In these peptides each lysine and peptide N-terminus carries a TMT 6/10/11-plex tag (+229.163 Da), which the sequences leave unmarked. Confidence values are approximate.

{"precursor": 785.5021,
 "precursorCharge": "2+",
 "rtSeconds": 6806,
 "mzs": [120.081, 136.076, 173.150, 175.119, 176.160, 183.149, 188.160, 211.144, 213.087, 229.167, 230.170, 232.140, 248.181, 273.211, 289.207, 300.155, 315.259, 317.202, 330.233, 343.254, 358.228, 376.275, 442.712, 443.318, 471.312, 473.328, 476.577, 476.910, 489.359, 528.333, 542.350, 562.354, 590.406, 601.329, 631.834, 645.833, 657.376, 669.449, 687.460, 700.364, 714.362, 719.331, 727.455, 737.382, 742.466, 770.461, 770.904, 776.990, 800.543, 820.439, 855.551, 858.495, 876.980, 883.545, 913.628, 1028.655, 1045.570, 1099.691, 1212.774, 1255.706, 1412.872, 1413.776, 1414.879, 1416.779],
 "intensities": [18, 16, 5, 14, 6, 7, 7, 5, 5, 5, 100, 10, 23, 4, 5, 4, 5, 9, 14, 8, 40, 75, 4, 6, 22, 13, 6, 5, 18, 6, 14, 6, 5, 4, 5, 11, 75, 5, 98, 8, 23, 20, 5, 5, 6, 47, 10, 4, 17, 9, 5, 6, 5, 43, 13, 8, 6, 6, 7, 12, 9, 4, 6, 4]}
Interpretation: QLADLLPTIK, 99%
Modified residues: only the fixed ones
Formula: C67[13C]8H130N14[15N]2O19
Monoisotopic mass: 1568.9907 Da
Error: -0.7 ppm
Share of listed intensity explained: 66%
Cleavages seen: 9 of 9
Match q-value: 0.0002
Precursor neutral mass: 1568.990 Da
Fragment assignments: 183.149 is LP-CO internal, 211.144 is LP internal, 230.170 is whole tag, 300.155 is LAD internal, 330.233 is a1, 358.228 is b1, 376.275 is y1, 443.318 is a2, 471.312 is b2, 489.359 is y2, 542.350 is b3, 590.406 is y3, 657.376 is b4, 669.449 is y4-H2O, 687.460 is y4, 742.466 is a5, 770.461 is b5, 776.990 is precursor-NH3²⁺, 800.543 is y5, 855.551 is a6, 883.545 is b6, 913.628 is y6, 1028.655 is y7, 1099.691 is y8, 1212.774 is y9
Likely interfering peptide: SPISLMIPITDR/2 at m/z 786.46, with 175.119 is y1, 601.329 is y5, 727.455 is b5, 858.495 is b6, 1045.570 is y9, 1255.706 is y11

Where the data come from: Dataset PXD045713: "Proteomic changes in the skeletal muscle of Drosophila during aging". The analysed material came from Drosophila melanogaster. Conditions of this sample: run type: fraction series; strain: w1118; material: thorax (skeletal muscle), male; mixed conditions: age 1 week and 8 weeks; fraction: 12. Enzymatic digestion was performed using trypsin. These are HCD spectra acquired on Orbitrap Fusion.